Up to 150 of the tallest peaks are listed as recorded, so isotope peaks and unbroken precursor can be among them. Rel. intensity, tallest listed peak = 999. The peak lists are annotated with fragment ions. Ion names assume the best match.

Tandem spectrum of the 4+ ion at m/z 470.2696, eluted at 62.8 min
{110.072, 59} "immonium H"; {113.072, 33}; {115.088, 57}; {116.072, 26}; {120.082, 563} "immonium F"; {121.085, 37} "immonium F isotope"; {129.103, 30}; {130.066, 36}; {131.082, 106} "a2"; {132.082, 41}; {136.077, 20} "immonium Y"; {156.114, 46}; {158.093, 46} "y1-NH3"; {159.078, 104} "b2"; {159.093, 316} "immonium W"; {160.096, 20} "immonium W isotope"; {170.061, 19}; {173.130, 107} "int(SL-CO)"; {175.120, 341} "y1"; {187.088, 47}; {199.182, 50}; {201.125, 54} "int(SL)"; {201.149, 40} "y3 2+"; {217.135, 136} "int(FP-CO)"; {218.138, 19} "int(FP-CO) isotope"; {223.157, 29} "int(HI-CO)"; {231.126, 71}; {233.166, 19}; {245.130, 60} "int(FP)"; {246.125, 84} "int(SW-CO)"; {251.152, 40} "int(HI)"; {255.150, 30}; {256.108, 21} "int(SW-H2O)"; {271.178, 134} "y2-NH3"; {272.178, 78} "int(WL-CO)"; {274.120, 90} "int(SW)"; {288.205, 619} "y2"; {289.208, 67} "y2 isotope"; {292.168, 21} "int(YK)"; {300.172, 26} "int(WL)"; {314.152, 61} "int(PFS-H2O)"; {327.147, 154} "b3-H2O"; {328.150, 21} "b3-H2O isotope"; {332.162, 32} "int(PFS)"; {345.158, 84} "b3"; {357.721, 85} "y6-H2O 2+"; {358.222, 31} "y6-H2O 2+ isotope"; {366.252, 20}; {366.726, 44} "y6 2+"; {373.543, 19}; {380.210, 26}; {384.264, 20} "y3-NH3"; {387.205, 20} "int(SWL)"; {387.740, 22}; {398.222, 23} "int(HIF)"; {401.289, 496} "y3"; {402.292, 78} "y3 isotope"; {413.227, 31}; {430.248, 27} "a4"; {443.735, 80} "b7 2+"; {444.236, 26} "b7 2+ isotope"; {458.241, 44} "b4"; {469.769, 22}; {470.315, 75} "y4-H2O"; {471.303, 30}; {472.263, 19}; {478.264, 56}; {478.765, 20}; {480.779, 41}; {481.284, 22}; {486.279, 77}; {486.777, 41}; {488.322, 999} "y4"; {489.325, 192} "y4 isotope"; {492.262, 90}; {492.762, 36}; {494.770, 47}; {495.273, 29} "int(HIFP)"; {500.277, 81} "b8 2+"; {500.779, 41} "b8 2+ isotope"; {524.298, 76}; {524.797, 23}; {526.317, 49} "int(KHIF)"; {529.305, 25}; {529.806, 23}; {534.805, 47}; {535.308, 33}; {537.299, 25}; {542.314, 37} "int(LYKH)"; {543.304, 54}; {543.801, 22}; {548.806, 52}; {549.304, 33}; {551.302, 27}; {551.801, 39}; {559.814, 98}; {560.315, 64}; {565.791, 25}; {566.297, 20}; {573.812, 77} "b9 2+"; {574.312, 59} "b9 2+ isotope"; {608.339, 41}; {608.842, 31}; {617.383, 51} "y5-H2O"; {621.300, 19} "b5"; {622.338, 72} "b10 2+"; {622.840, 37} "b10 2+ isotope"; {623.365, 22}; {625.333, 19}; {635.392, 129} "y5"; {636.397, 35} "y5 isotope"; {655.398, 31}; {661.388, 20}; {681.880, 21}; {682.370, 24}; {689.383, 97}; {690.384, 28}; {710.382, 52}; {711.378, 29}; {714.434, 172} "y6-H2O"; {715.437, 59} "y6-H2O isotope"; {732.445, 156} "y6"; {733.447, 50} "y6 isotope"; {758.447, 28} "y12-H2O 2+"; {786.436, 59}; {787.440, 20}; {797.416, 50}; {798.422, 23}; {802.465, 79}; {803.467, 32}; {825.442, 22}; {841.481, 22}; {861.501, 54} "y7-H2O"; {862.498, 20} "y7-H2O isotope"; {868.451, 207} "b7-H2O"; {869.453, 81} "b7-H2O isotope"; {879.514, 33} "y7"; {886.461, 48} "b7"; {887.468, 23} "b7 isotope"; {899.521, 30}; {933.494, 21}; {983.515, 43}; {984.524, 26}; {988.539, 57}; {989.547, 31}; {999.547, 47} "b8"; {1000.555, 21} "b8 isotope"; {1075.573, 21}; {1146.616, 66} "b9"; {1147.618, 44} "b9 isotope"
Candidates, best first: {"ASWLYKHIFPFSLIR": "99%"}
Modifications: none; Calculated mass: 1877.0352 Da; Error: +7.5 ppm; Bond coverage: 12 of 14; Observed mass: 1877.049 Da

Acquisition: Organism: Homo sapiens. Proteolytic enzyme: trypsin. Fragmentation was done with HCD.